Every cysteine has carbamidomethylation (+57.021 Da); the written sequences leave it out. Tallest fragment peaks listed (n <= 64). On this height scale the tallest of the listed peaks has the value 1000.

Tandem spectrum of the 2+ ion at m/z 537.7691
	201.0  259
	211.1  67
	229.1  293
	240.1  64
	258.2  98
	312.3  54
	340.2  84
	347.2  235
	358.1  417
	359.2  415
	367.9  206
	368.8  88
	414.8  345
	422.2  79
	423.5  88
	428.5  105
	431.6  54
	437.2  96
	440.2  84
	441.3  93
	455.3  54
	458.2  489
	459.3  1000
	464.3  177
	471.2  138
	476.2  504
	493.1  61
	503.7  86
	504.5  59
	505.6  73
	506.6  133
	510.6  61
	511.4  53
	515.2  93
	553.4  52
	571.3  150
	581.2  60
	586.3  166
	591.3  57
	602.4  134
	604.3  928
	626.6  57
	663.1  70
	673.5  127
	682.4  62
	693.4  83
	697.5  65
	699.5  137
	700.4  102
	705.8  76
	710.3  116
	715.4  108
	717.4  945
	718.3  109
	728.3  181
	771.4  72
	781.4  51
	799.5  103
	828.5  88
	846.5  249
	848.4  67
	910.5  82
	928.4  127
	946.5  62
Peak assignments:
mz,ion
347.2,y3 +AEK
476.2,y4 +E
604.3,y5 +K
717.4,y6 +L
846.5,y7 +E
459.3,y8^2 +A
229.1,b2 +[Formyl]-EA
358.1,b3 +E
471.2,b4 +L
728.3,b6 +KE
799.5,b7 +A
928.4,b8 +E
258.2,y2-H2O
586.3,y5-H2O
828.5,y7-H2O
414.8,y7-H2O^2
211.1,b2-H2O
340.2,b3-H2O
581.2,b5-H2O
710.3,b6-H2O
781.4,b7-H2O
910.5,b8-H2O
201.0,a2
571.3,a5
771.4,a7
718.3,y6 13C
Top candidate: [Formyl]-EAELKEAEK (90%)
Mods: formylation on the N-terminus
Formula: C45H75N11O19
Precursor error: -0.4 ppm
Matched intensity: 63%
Bond coverage: 8 of 8
Stretches of unproven order: none

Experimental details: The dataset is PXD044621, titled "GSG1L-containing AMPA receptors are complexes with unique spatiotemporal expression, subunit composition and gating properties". The sample comes from Rattus norvegicus. Digestion protease: trypsin. Tandem mass spectra were obtained on LTQ Orbitrap Elite. Fragment masses are of low resolution, good to about 0.5 m/z.